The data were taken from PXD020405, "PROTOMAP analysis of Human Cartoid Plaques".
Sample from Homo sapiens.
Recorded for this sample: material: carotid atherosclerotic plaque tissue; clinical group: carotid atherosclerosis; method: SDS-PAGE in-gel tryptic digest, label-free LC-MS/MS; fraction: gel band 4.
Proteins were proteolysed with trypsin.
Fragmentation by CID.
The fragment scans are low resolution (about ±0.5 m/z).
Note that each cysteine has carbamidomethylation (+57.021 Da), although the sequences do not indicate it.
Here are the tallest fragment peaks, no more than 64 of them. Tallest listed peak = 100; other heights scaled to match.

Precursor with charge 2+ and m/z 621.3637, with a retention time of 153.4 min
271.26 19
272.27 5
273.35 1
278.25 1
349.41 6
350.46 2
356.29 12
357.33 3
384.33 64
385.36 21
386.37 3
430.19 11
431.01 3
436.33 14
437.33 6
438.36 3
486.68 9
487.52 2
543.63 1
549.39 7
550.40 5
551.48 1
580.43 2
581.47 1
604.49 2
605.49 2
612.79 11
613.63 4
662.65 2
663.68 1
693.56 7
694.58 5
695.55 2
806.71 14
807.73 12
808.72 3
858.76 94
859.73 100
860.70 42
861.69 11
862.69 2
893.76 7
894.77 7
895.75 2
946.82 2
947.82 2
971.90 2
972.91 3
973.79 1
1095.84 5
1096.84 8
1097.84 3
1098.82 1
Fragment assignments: 349.41 y3 +AMK, 436.33 y4 +S, 549.39 y5 +I, 662.65 y6 +L, 858.76 y8 +PV, 430.19 y8++, 486.68 y9++ +L, 271.26 b2 +(fo)-EL, 384.33 b3 +L, 693.56 b6 +PVL, 806.71 b7 +I, 893.76 b8 +S, 1095.84 b10 +AM, 946.82 b9-H2O, 356.29 a3, 612.79 precursor-H2O++, 350.46 y3 iso1, 385.36 b3 iso1, 663.68 y6 iso1
Likeliest peptide: (fo)-ELLPVLISAMK [0.85]
PTMs: formylation on the N-terminus
Elemental formula: C57H100N12O16S
Theoretical neutral mass: 1240.7101 Da
Precursor mass error: +2.2 ppm
Intensity explained: 55%
Bonds covered: 7 of 10
From protein: Vinculin (VCL, P18206)
Residues: 200-210
Organism: Homo sapiens
Neutral mass: 1240.713 Da
Order not fixed by the main ion series: E1-L2, P4-V5, A9-M10